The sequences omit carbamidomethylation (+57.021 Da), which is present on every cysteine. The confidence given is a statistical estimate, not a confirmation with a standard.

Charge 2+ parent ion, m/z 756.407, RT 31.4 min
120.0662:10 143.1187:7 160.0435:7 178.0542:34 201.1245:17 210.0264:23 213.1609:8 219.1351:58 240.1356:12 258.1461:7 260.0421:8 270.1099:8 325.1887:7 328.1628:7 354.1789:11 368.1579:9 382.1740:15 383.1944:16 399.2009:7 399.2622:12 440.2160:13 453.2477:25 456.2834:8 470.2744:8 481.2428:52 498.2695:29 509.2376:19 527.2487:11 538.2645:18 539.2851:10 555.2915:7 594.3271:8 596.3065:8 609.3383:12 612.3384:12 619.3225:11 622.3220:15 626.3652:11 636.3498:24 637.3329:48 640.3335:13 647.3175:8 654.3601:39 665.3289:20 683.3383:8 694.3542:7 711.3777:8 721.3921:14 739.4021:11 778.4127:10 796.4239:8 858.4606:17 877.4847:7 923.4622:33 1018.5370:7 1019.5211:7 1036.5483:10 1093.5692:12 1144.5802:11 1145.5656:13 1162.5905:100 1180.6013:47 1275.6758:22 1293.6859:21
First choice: GLGGNVGVGPDLGSIVT (almost certain)
Intensity explained: 64%; Peptide ends: one end was not made by the enzyme
Fragment assignments: 120.0662: y1 | 143.1187: a2 | 201.1245: y2-H2O | 213.1609: internal IV | 219.1351: y2 | 240.1356: internal LGS-H2O | 258.1461: internal LGS | 270.1099: internal GPD | 328.1628: internal GGNV | 382.1740: b5-NH3 | 383.1944: internal GPDL | 399.2009: b5 | 470.2744: a6 | 481.2428: b6-NH3 | 498.2695: b6 | 538.2645: b7-NH3 | 555.2915: b7 | 626.3652: a8 | 636.3498: b8-H2O | 637.3329: b8-NH3 | 654.3601: b8 | 694.3542: b9-NH3 | 711.3777: b9 | 858.4606: y9 | 923.4622: b11 | 1018.5370: b12-H2O | 1019.5211: b12-NH3 | 1036.5483: b12 | 1093.5692: b13 | 1162.5905: b14-H2O | 1180.6013: b14 | 1275.6758: b15-H2O | 1293.6859: b15

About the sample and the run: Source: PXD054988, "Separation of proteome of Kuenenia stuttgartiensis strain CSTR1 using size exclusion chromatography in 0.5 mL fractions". Species sampled: Candidatus Kuenenia stuttgartensis. Experimental condition: run type: fraction series; strain: CSTR1; material: cell extract; extract: size exclusion fraction F3 (0.5 mL); fraction: F3. Proteolysis: trypsin. MS/MS on Orbitrap Fusion, fragmentation by HCD.